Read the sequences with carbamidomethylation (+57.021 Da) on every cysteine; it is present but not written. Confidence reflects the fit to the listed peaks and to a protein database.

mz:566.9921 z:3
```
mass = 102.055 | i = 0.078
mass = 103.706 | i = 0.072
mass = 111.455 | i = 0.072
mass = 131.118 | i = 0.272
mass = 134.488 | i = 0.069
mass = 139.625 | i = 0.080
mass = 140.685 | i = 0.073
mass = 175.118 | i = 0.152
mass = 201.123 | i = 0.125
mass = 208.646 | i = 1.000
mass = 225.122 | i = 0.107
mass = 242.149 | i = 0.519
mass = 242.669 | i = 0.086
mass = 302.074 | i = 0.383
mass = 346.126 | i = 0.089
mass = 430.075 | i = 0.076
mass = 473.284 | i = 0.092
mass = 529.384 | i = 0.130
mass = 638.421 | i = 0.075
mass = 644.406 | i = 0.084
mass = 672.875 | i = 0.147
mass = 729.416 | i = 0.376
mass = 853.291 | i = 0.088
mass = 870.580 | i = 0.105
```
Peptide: LQISEEELLDLIKR
Posterior probability: 0.90
Formula: C75H131N19O25; Theoretical neutral mass: 1697.9564 Da; Explained intensity: 41%; Protein match: GntR family transcriptional regulator (BSQ49_01330, A0A3Q8C8K2); Location: 105-118; Observed mass: 1697.954 Da; Residues whose order the peaks leave open: L1-Q2, S4-E7, L11-K13
Interpreted peaks: 242.149 b2; 729.416 y12^2+; 175.118 y1; 672.875 y11^2+; 529.384 y4; 225.122 b2-NH3; 870.580 y7; 346.126 SEE internal; 644.406 y5; 102.055 immonium E

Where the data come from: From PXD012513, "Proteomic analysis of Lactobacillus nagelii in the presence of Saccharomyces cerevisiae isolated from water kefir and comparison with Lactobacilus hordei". Experimental condition: organism: Liquorilactobacillus hordei; strain: TMW 1.1822; material: whole culture cells; treatment: none (single culture); time: 10 hour; medium: water kefir medium. Enzymatic digestion was performed using trypsin. Which instrument and fragmentation? Q Exactive HF and HCD.